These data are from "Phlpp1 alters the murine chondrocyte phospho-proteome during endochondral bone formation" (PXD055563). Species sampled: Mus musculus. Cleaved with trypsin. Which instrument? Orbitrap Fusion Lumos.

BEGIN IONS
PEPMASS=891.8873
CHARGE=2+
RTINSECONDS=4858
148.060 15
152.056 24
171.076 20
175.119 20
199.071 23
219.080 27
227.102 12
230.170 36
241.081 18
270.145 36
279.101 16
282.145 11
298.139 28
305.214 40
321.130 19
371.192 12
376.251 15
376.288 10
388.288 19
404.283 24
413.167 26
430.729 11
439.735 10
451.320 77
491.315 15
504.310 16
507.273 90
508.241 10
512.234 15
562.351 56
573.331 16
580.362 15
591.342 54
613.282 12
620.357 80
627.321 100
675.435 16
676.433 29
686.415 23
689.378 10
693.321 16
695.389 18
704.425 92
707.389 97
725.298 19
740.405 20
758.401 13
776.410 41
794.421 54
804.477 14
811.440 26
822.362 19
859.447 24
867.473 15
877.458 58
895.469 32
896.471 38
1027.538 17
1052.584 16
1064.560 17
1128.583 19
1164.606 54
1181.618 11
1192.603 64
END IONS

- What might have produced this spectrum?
  [TMTpro]-SDISSTVS[Phospho]EVDME
Est. probability: 0.98
Competing matches: none

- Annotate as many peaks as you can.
  707.389,b4
507.273,b2
620.357,b3
1192.603,b9-H3PO4
877.458,b6-H2O
794.421,b5
776.410,b5-H2O
305.214,intact tag
895.469,b6
279.101,y2
867.473,a6
148.060,y1
689.378,b4-H2O